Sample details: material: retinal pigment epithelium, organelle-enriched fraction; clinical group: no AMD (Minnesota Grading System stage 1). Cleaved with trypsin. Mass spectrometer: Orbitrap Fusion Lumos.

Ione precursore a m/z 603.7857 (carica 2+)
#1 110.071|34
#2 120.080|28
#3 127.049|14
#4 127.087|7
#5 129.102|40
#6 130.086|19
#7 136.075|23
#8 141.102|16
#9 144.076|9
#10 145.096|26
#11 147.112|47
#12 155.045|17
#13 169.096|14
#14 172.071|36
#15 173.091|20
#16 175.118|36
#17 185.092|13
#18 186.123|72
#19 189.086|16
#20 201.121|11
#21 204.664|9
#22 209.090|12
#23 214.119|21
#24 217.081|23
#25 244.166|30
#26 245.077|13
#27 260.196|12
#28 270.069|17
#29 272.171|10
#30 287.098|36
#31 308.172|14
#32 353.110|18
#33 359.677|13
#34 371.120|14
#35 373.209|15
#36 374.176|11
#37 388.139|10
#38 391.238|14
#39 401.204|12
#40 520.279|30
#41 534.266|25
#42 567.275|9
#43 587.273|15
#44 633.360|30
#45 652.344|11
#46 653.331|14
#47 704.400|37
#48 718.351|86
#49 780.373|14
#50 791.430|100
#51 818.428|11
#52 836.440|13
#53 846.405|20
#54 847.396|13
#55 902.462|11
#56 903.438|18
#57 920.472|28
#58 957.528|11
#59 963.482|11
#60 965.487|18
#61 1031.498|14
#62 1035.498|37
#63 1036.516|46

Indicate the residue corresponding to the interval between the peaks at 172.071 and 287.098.
The gap amounts to 115.027; the matching residue is aspartate (D) at residue mass 115.027.

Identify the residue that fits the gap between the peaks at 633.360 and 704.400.
Observed difference: 71.040. Matching residue: alanine (A). Residue mass: 71.037.

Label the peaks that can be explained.
129.102 = y1-H2O, 130.086 = y1-NH3, 144.076 = a2, 147.112 = y1, 155.045 = b2-NH3, 172.071 = b2, 260.196 = y2, 270.069 = b3-NH3, 287.098 = b3, 374.176 = internal IEM, 391.238 = y3, 401.204 = internal ESAI, 520.279 = y4, 633.360 = y5, 704.400 = y6, 791.430 = y7, 902.462 = y8-H2O, 903.438 = y8-NH3, 920.472 = y8, 1035.498 = y9

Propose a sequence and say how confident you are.
GNDESAIEMIK
Match confidence: secure